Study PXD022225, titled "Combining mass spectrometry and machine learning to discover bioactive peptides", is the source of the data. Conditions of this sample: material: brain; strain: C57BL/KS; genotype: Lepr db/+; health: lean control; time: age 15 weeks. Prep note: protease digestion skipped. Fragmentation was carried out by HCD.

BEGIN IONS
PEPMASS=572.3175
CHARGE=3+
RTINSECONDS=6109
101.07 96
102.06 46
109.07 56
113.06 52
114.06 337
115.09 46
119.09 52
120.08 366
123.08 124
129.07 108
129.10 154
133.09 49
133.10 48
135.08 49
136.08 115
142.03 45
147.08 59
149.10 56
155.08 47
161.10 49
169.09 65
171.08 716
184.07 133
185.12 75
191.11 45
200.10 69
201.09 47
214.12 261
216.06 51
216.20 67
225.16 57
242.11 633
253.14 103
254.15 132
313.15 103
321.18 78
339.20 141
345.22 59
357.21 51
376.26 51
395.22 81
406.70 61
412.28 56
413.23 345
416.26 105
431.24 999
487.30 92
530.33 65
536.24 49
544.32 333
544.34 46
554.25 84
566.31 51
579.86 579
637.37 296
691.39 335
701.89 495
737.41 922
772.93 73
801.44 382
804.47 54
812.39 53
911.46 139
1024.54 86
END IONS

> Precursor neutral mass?
That works out to 1713.931 Da: (m/z − 1.00728) × 3.

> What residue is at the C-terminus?
Alanine, i.e. A.

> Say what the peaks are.
737.41 y14(2+) | 171.08 b2 | 242.11 b3 | 579.86 y11(2+) | 701.89 y13(2+) | 801.44 y16(2+) | 120.08 imm(F) | 114.06 b1 | 691.39 y7 | 544.32 y6 | 637.37 y12(2+) | 214.12 a3 | 911.46 b9 | 129.07 internal-GA | 416.26 y4 | 313.15 b4 | 101.07 internal-GA-CO | 487.30 y5 | 1024.54 b10 | 772.93 y15(2+) | 200.10 internal-GAA | 530.33 y10(2+) | 406.70 b8(2+) | 345.22 y3 | 804.47 y8 | 812.39 b8 | 566.31 precursor-H2O(3+) | 201.09 internal-AE | 102.06 imm(E)

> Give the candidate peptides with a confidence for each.
[+42.0106]-AGAAEDVRVLFGAAVRA (secure, 99%)